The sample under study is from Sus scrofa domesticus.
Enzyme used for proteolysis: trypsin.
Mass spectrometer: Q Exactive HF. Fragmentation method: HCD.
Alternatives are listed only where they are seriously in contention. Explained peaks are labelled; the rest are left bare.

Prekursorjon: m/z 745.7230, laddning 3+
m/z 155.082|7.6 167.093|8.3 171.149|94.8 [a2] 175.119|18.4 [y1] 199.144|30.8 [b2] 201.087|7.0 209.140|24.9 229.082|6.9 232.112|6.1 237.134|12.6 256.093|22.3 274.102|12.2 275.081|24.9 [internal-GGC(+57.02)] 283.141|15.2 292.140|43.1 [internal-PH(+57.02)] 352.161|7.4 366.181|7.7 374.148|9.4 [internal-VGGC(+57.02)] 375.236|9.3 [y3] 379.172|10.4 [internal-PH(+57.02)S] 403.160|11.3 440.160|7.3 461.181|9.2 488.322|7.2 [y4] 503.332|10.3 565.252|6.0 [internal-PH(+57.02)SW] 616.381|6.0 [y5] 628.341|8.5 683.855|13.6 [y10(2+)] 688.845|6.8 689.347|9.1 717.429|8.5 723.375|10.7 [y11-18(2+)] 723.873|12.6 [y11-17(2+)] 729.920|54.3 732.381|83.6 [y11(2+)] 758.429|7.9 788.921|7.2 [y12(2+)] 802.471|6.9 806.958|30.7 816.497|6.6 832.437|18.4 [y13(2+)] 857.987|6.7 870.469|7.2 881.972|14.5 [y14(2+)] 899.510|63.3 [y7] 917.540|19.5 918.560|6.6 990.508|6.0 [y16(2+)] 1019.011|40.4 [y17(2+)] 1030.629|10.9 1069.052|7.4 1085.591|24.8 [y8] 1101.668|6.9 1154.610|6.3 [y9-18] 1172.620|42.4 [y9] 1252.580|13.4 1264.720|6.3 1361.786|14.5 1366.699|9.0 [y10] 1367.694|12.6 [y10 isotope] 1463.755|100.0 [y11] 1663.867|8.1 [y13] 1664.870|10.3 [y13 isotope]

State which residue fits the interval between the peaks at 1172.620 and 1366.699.
The distance between the peaks is 194.079, which fits the residue mass of histidine (H) with carbamidomethylation, 194.080.

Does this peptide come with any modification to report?
Yes (carbamidomethylation on C5 and carbamidomethylation on H10).

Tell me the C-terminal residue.
Arginine (R).

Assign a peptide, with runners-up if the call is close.
VVGGC(+57.02)VSIPH(+57.02)SWPWQISLR (90%)

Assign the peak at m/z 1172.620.
The m/z 1172.620 peak is y9, meaning the last 9 residues (SWPWQISLR), charge 1+.

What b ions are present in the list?
b2.

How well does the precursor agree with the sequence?
The calculated m/z comes out at 745.7212, for an error of +2.4 ppm.

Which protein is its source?
Plasminogen (PLG, P06867), residues 580 to 598; number of other genes with the same peptide: 25.